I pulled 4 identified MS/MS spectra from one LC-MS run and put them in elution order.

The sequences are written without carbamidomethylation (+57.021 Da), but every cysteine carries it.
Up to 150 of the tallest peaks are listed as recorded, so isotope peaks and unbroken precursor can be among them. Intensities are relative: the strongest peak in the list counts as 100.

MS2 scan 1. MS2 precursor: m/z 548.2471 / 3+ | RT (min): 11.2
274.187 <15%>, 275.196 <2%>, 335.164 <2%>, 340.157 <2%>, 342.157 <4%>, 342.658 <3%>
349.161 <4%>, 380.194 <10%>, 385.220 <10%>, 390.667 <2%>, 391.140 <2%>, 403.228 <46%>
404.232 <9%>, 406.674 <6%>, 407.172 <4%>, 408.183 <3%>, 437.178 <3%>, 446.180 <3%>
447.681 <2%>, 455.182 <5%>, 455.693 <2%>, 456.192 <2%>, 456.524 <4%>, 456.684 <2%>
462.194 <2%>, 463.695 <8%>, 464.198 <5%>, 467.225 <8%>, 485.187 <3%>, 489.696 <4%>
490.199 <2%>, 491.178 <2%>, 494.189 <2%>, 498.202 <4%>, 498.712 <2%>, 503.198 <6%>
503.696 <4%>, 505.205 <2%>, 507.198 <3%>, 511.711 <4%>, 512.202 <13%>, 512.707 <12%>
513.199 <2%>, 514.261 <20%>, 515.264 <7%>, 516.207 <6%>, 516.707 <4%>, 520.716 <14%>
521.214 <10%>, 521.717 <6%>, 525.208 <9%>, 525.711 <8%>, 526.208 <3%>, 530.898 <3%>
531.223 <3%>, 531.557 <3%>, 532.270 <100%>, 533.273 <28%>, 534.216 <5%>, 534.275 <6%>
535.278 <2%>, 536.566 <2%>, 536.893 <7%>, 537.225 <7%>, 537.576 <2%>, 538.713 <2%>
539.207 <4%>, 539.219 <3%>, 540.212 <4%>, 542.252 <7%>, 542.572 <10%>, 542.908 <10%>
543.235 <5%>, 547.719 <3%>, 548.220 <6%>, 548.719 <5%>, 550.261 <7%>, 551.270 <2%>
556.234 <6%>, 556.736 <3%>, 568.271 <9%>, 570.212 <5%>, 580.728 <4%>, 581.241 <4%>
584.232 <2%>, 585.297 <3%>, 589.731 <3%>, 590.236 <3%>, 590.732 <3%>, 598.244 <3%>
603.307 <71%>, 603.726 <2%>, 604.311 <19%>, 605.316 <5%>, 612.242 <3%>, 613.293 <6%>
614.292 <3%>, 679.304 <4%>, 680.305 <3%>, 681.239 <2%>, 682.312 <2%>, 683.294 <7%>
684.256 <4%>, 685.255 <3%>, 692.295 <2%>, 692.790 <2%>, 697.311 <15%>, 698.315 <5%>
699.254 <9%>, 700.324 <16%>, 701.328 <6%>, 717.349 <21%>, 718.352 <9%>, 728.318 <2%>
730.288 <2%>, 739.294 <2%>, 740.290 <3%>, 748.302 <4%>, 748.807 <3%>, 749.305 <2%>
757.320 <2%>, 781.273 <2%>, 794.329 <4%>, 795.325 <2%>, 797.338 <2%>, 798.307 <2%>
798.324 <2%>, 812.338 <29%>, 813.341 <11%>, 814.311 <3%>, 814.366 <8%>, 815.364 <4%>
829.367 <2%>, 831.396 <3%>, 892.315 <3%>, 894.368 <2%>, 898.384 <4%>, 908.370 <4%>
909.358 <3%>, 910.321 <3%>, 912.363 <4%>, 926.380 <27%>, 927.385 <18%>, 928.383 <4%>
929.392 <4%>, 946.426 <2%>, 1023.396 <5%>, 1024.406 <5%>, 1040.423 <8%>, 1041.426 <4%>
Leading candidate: IEHSTEDNNAEEVR
Confidence in the match: firm, 99%
Assigned peaks:
y2: 274.187
b6-H2O(2+): 340.157
b6(2+): 349.161
b3: 380.194
y3-H2O: 385.220
y3: 403.228
y3 M+1: 404.232
b7(2+): 406.674
b7(2+) M+1: 407.172
b8-NH3(2+): 455.182
b8(2+): 463.695
b8(2+) M+1: 464.198
b4: 467.225
b9-H2O(2+): 511.711
b9-NH3(2+): 512.202
b9-NH3(2+) M+1: 512.707
y4-H2O: 514.261
y4-H2O M+1: 515.264
b9(2+): 520.716
b9(2+) M+1: 521.214
b9(2+) M+2: 521.717
y4: 532.270
y4 M+1: 533.273
y4 M+2: 534.275
y4 M+3: 535.278
parent-NH3(3+): 542.572
parent-NH3(3+) M+1: 542.908
b5-H2O: 550.261
b10(2+): 556.234
b10(2+) M+1: 556.736
b5: 568.271
y5-H2O: 585.297
y5: 603.307
y5 M+1: 604.311
y5 M+2: 605.316
b11-NH3(2+): 612.242
b6-H2O: 679.304
b6-H2O M+1: 680.305
y12-NH3(2+): 692.295
y12-NH3(2+) M+1: 692.790
b6: 697.311
b6 M+1: 698.315
y6-NH3: 700.324
y6-NH3 M+1: 701.328
y6: 717.349
y6 M+1: 718.352
b7-H2O: 794.329
b7: 812.338
b7 M+1: 813.341
y7-NH3: 814.366
y7-NH3 M+1: 815.364
y7: 831.396
a8: 898.384
b8-H2O: 908.370
b8-NH3: 909.358
b8: 926.380
b8 M+1: 927.385
b8 M+2: 928.383
y8-NH3: 929.392
y8: 946.426
b9-NH3: 1023.396
b9-NH3 M+1: 1024.406
b9: 1040.423
b9 M+1: 1041.426

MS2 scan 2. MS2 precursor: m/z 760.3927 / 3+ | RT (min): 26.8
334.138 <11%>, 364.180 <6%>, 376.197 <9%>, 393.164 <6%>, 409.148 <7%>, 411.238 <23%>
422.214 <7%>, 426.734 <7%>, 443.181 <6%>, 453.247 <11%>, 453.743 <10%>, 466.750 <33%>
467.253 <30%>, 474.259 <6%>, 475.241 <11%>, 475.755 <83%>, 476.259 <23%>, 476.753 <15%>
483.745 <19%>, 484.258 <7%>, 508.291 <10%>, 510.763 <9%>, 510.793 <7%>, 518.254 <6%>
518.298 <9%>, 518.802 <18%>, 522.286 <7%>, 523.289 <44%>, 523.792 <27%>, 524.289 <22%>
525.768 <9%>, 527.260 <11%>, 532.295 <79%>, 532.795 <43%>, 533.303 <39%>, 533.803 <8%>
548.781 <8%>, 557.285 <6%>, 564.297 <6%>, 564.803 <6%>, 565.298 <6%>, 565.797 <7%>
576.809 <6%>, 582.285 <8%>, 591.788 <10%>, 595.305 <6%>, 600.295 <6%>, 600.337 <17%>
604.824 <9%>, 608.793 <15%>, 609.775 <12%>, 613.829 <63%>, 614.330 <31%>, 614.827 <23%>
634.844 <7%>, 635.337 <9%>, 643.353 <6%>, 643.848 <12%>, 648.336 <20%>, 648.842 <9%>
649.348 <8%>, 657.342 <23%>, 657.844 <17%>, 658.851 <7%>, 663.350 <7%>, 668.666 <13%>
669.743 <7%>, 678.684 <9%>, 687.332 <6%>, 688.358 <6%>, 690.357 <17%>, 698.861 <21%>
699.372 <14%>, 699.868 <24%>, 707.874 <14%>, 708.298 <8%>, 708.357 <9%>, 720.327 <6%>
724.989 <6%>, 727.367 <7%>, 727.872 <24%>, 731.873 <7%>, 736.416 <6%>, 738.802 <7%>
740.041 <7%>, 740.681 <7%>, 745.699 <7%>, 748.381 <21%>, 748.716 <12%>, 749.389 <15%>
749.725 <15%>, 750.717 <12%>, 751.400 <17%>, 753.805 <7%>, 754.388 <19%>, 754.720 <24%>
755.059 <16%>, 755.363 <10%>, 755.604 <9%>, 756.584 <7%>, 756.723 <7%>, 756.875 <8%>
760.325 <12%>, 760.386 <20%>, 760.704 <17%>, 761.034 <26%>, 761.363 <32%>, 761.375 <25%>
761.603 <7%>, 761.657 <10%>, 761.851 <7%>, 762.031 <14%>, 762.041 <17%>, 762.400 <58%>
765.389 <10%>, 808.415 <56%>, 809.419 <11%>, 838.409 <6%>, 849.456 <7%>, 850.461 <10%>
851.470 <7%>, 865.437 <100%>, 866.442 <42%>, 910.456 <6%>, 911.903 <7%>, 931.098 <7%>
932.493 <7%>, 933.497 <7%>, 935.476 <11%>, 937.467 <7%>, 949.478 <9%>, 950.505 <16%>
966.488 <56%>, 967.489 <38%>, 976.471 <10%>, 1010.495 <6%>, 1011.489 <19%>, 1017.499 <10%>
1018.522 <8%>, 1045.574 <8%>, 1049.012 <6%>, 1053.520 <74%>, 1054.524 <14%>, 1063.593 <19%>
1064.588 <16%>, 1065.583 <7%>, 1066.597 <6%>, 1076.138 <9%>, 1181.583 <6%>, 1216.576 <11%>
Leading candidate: KLHEQNVTLYSTGGTQDFIK
Confidence in the match: firm, 99%
Assigned peaks:
y6(2+): 376.197
b8-H2O(2+): 466.750
b8-H2O(2+) M+1: 467.253
y9-NH3(2+): 475.241
b8(2+): 475.755
b8(2+) M+1: 476.259
y9(2+): 483.745
b4: 508.291
y10-H2O(2+): 518.254
y4: 522.286
b9-H2O(2+): 523.289
b9-H2O(2+) M+1: 523.792
b9-H2O(2+) M+2: 524.289
y10(2+): 527.260
b9(2+): 532.295
b9(2+) M+1: 532.795
b10-H2O(2+): 604.824
y11(2+): 608.793
b10(2+): 613.829
b10(2+) M+1: 614.330
b10(2+) M+2: 614.827
b11-H2O(2+): 648.336
b11-H2O(2+) M+1: 648.842
b11-H2O(2+) M+2: 649.348
b11(2+): 657.342
b11(2+) M+1: 657.844
b12-H2O(2+): 698.861
b12(2+): 707.874
b13-H2O(2+): 727.367
b13-NH3(2+): 727.872
y6: 751.400
parent-H2O(3+): 754.388
parent-H2O(3+) M+1: 754.720
parent-H2O(3+) M+2: 755.059
y14-NH3(2+): 756.875
parent(3+): 760.386
y14(2+): 765.389
y7: 808.415
y7 M+1: 809.419
b7: 849.456
y8: 865.437
y8 M+1: 866.442
b8-H2O: 932.493
b8-H2O M+1: 933.497
b8: 950.505
y9: 966.488
y9 M+1: 967.489
b18(2+): 1010.495
b9-H2O: 1045.574
y10: 1053.520
y10 M+1: 1054.524
b9: 1063.593
b9 M+1: 1064.588
b9 M+2: 1065.583
y11: 1216.576

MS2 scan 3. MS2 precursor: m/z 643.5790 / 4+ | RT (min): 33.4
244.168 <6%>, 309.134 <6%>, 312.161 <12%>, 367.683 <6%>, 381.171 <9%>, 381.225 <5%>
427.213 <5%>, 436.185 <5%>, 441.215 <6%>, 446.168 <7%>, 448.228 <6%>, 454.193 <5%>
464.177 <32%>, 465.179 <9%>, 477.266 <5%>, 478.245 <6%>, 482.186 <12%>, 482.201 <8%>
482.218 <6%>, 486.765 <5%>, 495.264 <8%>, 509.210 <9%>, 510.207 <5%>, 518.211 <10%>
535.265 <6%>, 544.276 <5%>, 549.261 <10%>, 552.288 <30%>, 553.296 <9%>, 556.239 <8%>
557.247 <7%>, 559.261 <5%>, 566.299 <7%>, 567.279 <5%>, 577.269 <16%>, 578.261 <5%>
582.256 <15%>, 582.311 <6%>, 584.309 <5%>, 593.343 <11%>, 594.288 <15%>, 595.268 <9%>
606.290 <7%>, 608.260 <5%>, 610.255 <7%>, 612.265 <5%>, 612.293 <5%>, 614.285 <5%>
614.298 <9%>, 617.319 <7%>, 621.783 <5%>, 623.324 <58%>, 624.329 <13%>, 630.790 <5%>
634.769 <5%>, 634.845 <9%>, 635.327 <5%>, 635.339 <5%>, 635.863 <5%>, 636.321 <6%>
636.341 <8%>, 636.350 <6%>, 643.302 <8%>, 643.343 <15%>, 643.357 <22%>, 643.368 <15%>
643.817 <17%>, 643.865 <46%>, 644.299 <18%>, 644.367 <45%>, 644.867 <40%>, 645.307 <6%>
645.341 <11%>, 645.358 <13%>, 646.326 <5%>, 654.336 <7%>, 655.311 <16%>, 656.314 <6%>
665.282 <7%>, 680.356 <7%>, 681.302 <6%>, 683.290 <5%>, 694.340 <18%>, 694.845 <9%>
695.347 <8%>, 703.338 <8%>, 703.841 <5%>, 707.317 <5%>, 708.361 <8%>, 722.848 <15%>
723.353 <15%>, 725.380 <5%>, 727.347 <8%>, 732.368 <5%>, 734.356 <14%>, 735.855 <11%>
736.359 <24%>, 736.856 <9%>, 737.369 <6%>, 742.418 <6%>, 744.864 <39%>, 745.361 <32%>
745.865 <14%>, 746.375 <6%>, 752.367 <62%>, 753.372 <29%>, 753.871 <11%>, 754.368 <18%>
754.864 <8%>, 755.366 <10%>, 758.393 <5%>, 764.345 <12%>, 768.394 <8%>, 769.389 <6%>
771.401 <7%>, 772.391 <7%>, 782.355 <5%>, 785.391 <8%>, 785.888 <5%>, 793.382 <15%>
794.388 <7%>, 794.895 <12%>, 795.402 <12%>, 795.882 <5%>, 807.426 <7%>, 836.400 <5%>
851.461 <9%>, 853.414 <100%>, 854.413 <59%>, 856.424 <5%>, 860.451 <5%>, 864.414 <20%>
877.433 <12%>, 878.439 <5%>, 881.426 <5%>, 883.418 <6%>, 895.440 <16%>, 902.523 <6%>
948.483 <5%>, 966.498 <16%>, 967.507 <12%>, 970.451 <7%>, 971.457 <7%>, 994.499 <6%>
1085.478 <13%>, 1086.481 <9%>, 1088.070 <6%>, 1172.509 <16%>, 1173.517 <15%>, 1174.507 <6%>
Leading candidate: QDGPTILVGHSWGGTVITEAGNHPK
Confidence in the match: good, 90%
Assigned peaks:
y2: 244.168
y6(2+): 312.161
y7-H2O(2+): 367.683
y3: 381.225
y8(2+): 427.213
y4-NH3: 478.245
b5-NH3: 482.186
y4: 495.264
y5-NH3: 535.265
b11-H2O(2+): 544.276
y5: 552.288
y5 M+1: 553.296
b6-H2O: 594.288
b6-NH3: 595.268
y6-NH3: 606.290
b6: 612.293
y6: 623.324
y6 M+1: 624.329
b12(2+): 646.326
b14-H2O(2+): 694.340
b14-H2O(2+) M+1: 694.845
b14-H2O(2+) M+2: 695.347
b14(2+): 703.338
b14(2+) M+1: 703.841
b7-NH3: 708.361
b7: 725.380
y7-H2O: 734.356
b15-H2O(2+): 744.864
b15-H2O(2+) M+1: 745.361
b15-H2O(2+) M+2: 745.865
y7: 752.367
y7 M+1: 753.372
y7 M+2: 754.368
y7 M+3: 755.366
b16-NH3(2+): 794.895
b16-NH3(2+) M+1: 795.402
b8-NH3: 807.426
y8-NH3: 836.400
y8: 853.414
y8 M+1: 854.413
y9-H2O: 948.483
y9: 966.498
y9 M+1: 967.507
Likely co-fragmented peptide: ISDSDIVDYMK, 2+, precursor 643.30. Ions: y3 441.215, b5 518.211, y4 556.239, y5 655.311, y6 768.394, y7 883.418, y8 970.451, y9 1085.478, y10 1172.509

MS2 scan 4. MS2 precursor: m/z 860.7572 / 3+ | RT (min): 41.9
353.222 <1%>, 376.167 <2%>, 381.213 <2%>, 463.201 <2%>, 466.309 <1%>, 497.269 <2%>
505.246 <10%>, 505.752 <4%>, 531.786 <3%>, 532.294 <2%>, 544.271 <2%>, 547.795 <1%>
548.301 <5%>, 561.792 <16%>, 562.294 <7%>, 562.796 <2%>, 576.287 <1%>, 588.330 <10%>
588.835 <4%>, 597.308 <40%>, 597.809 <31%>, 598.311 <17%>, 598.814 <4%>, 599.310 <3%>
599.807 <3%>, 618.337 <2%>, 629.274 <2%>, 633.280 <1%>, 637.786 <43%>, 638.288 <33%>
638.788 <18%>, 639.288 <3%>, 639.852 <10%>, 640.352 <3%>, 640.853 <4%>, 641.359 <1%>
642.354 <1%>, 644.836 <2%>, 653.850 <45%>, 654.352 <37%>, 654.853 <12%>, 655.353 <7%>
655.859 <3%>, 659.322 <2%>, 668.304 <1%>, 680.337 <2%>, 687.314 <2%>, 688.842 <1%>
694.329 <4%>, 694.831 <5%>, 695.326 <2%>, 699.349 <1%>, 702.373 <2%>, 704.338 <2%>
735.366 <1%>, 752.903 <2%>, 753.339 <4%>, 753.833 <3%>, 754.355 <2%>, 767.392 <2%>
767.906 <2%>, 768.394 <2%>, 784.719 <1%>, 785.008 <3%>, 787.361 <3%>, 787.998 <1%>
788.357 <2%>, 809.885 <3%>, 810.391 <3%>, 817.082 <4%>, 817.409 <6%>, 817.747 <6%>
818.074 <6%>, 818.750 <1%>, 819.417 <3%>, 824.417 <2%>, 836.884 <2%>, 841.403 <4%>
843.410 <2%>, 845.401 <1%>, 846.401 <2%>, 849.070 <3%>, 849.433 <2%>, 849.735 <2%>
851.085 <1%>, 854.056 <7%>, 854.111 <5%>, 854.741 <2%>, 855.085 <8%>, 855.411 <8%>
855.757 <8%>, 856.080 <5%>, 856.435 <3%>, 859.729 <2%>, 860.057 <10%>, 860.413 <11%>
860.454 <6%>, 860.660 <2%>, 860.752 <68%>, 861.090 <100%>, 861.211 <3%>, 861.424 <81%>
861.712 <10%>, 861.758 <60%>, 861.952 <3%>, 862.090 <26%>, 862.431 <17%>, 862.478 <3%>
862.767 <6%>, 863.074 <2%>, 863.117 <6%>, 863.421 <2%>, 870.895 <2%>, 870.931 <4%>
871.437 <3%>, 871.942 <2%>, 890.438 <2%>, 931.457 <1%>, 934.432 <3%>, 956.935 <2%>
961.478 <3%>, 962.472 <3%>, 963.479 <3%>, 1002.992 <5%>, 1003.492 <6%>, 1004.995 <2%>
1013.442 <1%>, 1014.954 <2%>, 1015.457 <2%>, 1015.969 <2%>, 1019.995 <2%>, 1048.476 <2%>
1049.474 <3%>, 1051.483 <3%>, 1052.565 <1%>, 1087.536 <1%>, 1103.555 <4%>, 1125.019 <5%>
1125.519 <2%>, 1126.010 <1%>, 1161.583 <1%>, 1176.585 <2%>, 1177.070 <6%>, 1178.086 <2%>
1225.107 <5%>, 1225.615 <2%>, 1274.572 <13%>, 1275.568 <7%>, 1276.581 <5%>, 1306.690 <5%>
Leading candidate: MPFSIGAHPAIALPENFENYSFK
Confidence in the match: firm, 99%
Assigned peaks:
b3: 376.167
y3: 381.213
b4: 463.201
b10(2+): 505.246
b10(2+) M+1: 505.752
y4: 544.271
b11(2+): 561.792
b11(2+) M+1: 562.294
b11(2+) M+2: 562.796
b5: 576.287
b12(2+): 597.308
b12(2+) M+1: 597.809
b12(2+) M+2: 598.311
b12(2+) M+3: 598.814
y10-NH3(2+): 629.274
y10(2+): 637.786
y10(2+) M+1: 638.288
y10(2+) M+2: 638.788
y10(2+) M+3: 639.288
b13-H2O(2+): 644.836
b13(2+): 653.850
b13(2+) M+1: 654.352
b13(2+) M+2: 654.853
b13(2+) M+3: 655.353
y11(2+): 694.329
y11(2+) M+1: 694.831
y11(2+) M+2: 695.326
b14(2+): 702.373
b7: 704.338
y6: 787.361
y22(3+): 817.082
y22(3+) M+1: 817.409
y22(3+) M+2: 817.747
y22(3+) M+3: 818.074
b8: 841.403
parent-H2O(3+): 854.741
parent-NH3(3+): 855.085
parent(3+): 860.752
parent(3+) M+1: 861.090
parent(3+) M+2: 861.424
parent(3+) M+3: 861.758
y7: 934.432
y18(2+): 1002.992
y18(2+) M+1: 1003.492
y8: 1048.476
y21(2+): 1176.585
y22(2+): 1225.107
y22(2+) M+1: 1225.615
y10: 1274.572
y10 M+1: 1275.568
y10 M+2: 1276.581
b13: 1306.690

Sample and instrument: The sample analysed here came from Flavobacterium sp. F52. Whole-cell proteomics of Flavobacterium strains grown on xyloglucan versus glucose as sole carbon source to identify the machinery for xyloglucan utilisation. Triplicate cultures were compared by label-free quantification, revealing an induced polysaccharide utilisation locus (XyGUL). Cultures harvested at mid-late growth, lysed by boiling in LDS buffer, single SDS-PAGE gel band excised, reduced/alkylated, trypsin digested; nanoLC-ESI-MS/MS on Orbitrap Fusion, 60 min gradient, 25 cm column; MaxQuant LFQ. The proteins had been digested by trypsin. Instrument | Orbitrap Fusion.